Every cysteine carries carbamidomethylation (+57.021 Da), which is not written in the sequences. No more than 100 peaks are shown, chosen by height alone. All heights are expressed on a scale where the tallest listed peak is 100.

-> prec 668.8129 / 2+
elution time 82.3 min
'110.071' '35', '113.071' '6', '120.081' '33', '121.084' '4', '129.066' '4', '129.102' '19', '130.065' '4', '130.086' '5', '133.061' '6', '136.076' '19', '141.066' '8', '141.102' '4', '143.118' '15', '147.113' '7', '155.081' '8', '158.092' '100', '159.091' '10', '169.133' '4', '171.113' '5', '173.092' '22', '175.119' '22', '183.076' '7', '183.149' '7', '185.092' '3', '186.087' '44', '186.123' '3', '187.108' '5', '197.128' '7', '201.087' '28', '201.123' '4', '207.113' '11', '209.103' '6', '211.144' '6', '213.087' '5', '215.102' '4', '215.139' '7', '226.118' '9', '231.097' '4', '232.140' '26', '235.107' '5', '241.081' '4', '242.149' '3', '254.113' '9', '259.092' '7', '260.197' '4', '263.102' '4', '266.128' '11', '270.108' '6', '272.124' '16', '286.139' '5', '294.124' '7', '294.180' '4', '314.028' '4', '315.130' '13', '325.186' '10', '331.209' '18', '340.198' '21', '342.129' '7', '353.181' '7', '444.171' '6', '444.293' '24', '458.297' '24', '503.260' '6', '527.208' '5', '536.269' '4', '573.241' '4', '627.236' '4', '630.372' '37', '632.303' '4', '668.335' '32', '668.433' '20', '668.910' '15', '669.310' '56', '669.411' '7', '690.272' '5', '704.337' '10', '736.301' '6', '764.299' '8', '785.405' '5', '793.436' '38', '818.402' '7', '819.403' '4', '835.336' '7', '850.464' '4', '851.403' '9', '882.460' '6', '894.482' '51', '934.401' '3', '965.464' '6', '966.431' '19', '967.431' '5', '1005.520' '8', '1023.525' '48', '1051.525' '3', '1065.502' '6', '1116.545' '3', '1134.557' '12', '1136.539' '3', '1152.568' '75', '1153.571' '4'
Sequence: EAAVDFSNYHAL
Certainty: probable, 95%
Chemical formula: C60H85N15O20
Calculated mass: 1335.6095 Da
Share of listed intensity explained: 21%
Cleavages seen: 7 of 11
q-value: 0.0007
From protein: Rod cGMP-specific 3',5'-cyclic phosphodiesterase subunit alpha (PDE6A, P11541)
Organism: Bos taurus
Cleavage: one end was not made by the enzyme
Order not shown by the fragments: E1-A2, S7-N8, H10-L12
Identified fragments: 110.07: imm H | 120.08: imm F | 121.08: imm F isotope | 136.08: imm Y | 173.09: a2+ | 183.08: b2-H2O+ | 201.09: b2+ | 242.15: internal-AAV | 254.11: b3-H2O+ | 272.12: b3+ | 286.14: internal-AVD | 340.20: y3+ | 353.18: b4-H2O+ | 503.26: y4+ | 704.34: y6+ | 851.40: y7+ | 966.43: y8+ | 967.43: y8+ isotope | 1065.50: y9+ | 1136.54: y10+

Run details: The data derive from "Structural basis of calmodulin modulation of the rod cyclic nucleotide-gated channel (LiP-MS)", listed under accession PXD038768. Sample from Bos taurus. Recorded for this sample: material: rod outer segment membranes. Proteins were cut into peptides with trypsin. For these measurements the instrument was Orbitrap Exploris 480 and fragmentation was done by HCD.